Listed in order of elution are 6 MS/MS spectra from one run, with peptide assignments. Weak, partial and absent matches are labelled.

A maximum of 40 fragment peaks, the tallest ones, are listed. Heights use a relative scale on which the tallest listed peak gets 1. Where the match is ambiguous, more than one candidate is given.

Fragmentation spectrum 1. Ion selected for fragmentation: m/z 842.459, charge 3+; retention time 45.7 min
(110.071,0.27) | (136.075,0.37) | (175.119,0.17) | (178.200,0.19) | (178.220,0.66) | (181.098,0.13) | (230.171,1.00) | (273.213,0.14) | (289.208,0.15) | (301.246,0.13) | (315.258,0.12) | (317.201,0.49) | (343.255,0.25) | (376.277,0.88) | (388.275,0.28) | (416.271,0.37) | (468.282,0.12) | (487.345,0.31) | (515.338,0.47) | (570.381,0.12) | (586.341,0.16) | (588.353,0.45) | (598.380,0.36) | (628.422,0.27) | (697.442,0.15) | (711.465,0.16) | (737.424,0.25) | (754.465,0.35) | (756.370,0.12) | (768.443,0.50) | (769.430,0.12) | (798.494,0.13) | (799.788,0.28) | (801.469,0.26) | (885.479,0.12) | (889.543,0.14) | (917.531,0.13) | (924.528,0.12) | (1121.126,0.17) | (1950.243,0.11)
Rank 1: [+229.1629]-SVVLM[+15.9949]SHLGRPDGVPM[+15.9949]PDK[+229.1629]
Conf.: 90%
Elemental formula: C104[13C]8H187N27[15N]2O32S2
Intensity explained: 52%
Residues the ladder does not order: M5-M16, P17-D18
Identified fragments: 110.071 Imm-H | 230.171 tag ion | 289.208 a1 | 317.201 b1 | 376.277 y1 | 388.275 a2 | 416.271 b2 | 487.345 a3 | 515.338 b3 | 588.353 y3 | 628.422 b4 | 768.443 y5-CH4SO | 798.494 b6-CH4SO | 924.528 y7-CH4SO

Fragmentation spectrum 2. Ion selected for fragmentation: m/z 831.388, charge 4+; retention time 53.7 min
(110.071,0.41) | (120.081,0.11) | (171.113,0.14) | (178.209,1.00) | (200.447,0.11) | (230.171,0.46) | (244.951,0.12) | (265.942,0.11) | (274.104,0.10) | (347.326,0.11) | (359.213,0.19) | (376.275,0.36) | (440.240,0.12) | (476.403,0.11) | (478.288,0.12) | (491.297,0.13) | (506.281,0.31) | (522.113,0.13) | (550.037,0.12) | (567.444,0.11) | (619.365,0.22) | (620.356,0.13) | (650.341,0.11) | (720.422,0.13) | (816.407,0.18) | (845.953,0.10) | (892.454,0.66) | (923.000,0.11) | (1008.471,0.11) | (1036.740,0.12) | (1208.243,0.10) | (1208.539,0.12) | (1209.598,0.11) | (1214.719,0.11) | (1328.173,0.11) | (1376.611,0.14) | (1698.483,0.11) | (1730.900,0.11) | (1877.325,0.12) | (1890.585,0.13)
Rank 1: [+229.1629]-EFITGDVEPTDAESAWHSENEEEDK[+229.1629]
Conf.: 90%
Elemental formula: C137[13C]8H214N32[15N]2O55
Intensity explained: 47%
Residues the ladder does not order: G5-D6, V7-H17, S18-E22
Identified fragments: 110.071 Imm-H | 120.081 Imm-F | 230.171 tag ion | 274.104 TGD internal | 359.213 b1 | 376.275 y1 | 478.288 a2 | 491.297 y2 | 506.281 b2 | 619.365 b3 | 620.356 y3 | 720.422 b4 | 892.454 b6 | 1208.539 y8

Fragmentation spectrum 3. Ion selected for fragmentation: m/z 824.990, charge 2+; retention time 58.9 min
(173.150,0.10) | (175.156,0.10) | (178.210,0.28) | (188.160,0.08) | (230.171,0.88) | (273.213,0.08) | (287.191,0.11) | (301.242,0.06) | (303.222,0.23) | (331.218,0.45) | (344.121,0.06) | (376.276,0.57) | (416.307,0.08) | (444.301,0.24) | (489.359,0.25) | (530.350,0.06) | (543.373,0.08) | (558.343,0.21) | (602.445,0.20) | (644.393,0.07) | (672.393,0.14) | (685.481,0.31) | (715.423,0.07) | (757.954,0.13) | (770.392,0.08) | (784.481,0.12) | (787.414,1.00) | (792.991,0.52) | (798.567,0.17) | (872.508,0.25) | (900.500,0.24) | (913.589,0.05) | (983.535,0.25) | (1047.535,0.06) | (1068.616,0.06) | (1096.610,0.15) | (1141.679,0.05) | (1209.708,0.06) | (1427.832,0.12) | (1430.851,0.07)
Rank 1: [+229.1629]-TLNNDIM[+15.9949]LIK[+229.1629]
Conf.: 98%
Elemental formula: C67[13C]8H131N15[15N]2O21S
Intensity explained: 80%
Residues the ladder does not order: none
Identified fragments: 230.171 tag ion | 303.222 a1 | 331.218 b1 | 344.121 NND internal | 376.276 y1 | 416.307 a2 | 444.301 b2 | 489.359 y2 | 530.350 a3 | 558.343 b3 | 602.445 y3 | 644.393 a4 | 672.393 b4 | 685.481 y4-CH4SO | 770.392 b5-NH3 | 787.414 b5 | 792.991 parent-CH4SO++ | 798.567 y5-CH4SO | 872.508 a6 | 900.500 b6 | 913.589 y6-CH4SO | 983.535 b7-CH4SO | 1047.535 b7 | 1141.679 y8-CH4SO | 1209.708 b9-CH4SO

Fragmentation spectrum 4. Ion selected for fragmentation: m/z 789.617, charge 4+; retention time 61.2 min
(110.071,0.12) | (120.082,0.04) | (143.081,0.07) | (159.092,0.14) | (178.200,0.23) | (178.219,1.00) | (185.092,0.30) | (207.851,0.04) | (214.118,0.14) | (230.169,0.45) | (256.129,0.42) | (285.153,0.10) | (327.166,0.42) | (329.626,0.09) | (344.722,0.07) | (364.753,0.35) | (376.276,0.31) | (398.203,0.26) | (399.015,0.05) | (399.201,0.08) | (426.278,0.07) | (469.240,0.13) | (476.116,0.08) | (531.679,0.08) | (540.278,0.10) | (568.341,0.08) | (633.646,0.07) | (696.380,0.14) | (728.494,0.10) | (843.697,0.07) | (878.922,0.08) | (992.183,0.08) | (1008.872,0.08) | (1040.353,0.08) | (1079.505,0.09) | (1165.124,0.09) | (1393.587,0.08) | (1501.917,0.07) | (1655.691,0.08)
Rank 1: [+42.0106]-AAAAAAAAAAGDSDSWDADTFSM[+15.9949]EDPVRK[+229.1629]
Conf.: 90%
Elemental formula: C130[13C]4H204N35[15N]O50S
Intensity explained: 53%
Residues the ladder does not order: A1-A2, A8-D25, P26-R28
Identified fragments: 120.082 Imm-F | 143.081 AA internal | 159.092 Imm-W | 185.092 b2 | 214.118 AAA internal | 230.169 tag ion | 256.129 b3 | 285.153 AAAA internal | 327.166 b4 | 364.753 y4++ | 376.276 y1 | 398.203 b5 | 469.240 b6 | 540.278 b7 | 728.494 y4

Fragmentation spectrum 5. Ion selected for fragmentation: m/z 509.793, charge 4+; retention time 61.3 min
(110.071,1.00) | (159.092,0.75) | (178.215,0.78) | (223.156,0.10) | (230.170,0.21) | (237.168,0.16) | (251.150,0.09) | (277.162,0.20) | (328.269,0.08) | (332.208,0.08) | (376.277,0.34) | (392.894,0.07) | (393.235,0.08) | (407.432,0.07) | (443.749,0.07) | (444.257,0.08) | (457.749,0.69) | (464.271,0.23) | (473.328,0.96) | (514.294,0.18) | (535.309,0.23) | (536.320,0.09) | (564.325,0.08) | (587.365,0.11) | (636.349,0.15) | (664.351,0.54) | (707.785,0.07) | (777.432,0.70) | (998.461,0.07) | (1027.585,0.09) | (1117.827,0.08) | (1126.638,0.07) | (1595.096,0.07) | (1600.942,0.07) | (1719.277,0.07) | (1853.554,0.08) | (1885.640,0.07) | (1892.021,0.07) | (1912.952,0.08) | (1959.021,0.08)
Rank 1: [+229.1629]-YAAELHLVHWNPK[+229.1629]
Conf.: 99%
Elemental formula: C91[13C]8H148N22[15N]2O22
Intensity explained: 72%
Residues the ladder does not order: H9-W10
Identified fragments: 110.071 Imm-H | 159.092 Imm-W | 223.156 LH-CO internal | 230.170 tag ion | 237.168 y2++ | 251.150 LH internal | 376.277 y1 | 393.235 b1 | 457.749 b6++ | 464.271 b2 | 473.328 y2 | 514.294 b7++ | 535.309 b3 | 587.365 y3 | 664.351 b4 | 777.432 b5 | 1027.585 b7 | 1126.638 b8

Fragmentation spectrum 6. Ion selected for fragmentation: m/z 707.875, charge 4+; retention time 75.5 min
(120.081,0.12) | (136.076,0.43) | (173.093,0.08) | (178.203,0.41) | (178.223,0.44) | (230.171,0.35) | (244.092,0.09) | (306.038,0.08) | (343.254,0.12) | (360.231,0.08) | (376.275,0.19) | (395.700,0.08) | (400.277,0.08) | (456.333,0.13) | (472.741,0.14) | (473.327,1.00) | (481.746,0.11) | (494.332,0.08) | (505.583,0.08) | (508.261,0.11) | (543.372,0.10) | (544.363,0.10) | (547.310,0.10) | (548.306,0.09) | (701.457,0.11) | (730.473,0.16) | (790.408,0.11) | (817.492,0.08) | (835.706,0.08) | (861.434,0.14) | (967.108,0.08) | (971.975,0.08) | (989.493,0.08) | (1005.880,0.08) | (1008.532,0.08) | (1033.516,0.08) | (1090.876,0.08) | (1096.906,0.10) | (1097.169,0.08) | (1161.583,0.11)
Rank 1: [+229.1629]-VAM[+15.9949]QDATAQMAM[+15.9949]LQFISSGLPK[+229.1629]
Conf.: 45%
Also possible: [+229.1629]-VAM[+15.9949]QDATAQM[+15.9949]AMLQFISSGLPK[+229.1629], 45%
Localization is not certain.
Identified fragments (first sequence): 120.081 Imm-F | 230.171 tag ion | 376.275 y1 | 400.277 b2 | 473.327 y2 | 547.310 b3 | 730.473 y5 | 790.408 b5 | 817.492 y6 | 861.434 b6 | 1033.516 b8 | 1161.583 b9

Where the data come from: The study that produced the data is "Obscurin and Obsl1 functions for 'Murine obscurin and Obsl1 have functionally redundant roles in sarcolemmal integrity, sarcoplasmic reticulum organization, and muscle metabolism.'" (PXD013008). The sample is from Mus musculus. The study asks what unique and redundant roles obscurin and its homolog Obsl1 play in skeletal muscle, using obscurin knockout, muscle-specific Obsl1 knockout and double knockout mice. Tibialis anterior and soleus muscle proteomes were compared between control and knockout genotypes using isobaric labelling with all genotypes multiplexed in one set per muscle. Conditions of this sample: run type: fraction series; material: tibialis anterior muscle. The peptides result from digestion with trypsin. Instrument = LTQ Orbitrap Elite; fragmentation = HCD.